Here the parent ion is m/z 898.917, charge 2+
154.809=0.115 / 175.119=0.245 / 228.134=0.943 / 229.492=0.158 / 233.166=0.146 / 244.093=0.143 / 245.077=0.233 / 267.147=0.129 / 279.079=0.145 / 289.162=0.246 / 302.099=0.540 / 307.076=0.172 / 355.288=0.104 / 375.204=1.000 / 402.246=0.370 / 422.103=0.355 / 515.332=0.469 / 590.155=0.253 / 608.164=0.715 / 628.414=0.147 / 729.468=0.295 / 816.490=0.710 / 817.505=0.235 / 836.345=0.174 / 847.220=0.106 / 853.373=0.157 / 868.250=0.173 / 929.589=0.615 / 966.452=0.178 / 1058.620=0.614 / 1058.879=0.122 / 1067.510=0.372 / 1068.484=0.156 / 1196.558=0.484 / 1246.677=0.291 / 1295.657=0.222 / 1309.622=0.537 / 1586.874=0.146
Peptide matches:
- C[+39.9949]YDEGMELSTIIINR - 0.75
Fragment annotation: 175.12 y1; 228.13 internal IN; 245.08 internal DE; 279.08 a2; 289.16 y2; 302.10 internal DEG; 307.08 b2; 402.25 y3; 422.10 b3; 515.33 y4; 590.16 b5-H2O; 608.16 b5; 628.41 y5; 729.47 y6; 816.49 y7; 868.25 b7; 929.59 y8; 1058.62 y9; 1246.68 y11

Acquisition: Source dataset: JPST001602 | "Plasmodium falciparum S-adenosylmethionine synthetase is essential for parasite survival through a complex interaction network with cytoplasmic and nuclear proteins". The study characterises S-adenosylmethionine synthetase (PfSAMS) of Plasmodium falciparum with a conditional knockdown and proximity-dependent biotin identification (BioID). Parasite lines expressing PfSAMS fused to GFP-BirA were biotin-labelled, and biotinylated proteins from schizonts or gametocytes were enriched on streptavidin and compared with controls to define the PfSAMS interaction network. Experimental condition: organism: Plasmodium falciparum; strain: NF54; extract: streptavidin pull-down of biotinylated proteins; method: nanoLC-MS/MS Orbitrap Exploris 480 DDA positive mode. Digestion enzyme: trypsin. Fragmentation mode: HCD.